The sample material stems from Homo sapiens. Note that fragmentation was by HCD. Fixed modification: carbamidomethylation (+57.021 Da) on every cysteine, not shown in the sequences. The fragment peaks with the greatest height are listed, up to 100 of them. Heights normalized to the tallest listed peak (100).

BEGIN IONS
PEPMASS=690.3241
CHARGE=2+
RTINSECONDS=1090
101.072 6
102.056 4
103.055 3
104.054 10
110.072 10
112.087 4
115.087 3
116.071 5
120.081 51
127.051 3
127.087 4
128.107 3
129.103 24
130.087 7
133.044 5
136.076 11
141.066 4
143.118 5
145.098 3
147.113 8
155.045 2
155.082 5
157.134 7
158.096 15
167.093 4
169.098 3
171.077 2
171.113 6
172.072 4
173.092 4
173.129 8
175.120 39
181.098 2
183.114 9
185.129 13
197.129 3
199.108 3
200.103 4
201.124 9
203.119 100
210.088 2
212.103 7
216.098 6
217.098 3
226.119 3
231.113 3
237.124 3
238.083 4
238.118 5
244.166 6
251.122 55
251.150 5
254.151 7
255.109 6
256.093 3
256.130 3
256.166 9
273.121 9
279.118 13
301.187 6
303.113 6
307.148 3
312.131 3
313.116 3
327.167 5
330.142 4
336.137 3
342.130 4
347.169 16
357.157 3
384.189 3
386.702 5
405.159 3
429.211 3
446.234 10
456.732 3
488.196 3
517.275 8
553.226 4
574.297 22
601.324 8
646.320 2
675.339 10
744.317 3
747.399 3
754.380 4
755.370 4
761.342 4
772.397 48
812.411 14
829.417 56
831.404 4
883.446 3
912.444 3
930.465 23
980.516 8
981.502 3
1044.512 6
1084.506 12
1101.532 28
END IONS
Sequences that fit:
* FMGNTGPTGAVGDR - very strong, 99%
Mods: none; Molecular formula: C57H90N18O20S; Monoisotopic mass: 1378.6299 Da; Cleavages seen: 11 of 13; Source protein: Collagen alpha-2(IV) chain (COL4A2, P08572); Position in protein: 1354-1367; Protein's organism: Homo sapiens; Measured neutral mass: 1378.634 Da; Residues the ladder does not order: F1-M2, G12-D13
Matched peaks:
- Imm-M, 104.054
- Imm-R-NH3, 112.087
- Imm-F, 120.081
- internal GP-CO, 127.087
- internal AV-CO, 143.118
- internal GP, 155.082
- internal AV, 171.113
- internal GN, 172.072
- y1, 175.120
- internal PT-H2O, 181.098
- internal PT, 199.108
- internal NT, 216.098
- internal TGP-H2O, 238.118
- a2, 251.122
- internal TGP, 256.130
- y2-NH3, 273.121
- b2, 279.118
- internal MGN, 303.113
- internal PTGA, 327.167
- y3-NH3, 330.142
- b3, 336.137
- y3, 347.169
- y8(2+), 386.702
- y4-NH3, 429.211
- y4, 446.234
- y10-H2O(2+), 456.732
- y5, 517.275
- y6, 574.297
- y7, 675.339
- y8-H2O, 754.380
- y8-NH3, 755.370
- y8, 772.397
- y9, 829.417
- y10, 930.465
- y11, 1044.512
- y12-NH3, 1084.506
- y12, 1101.532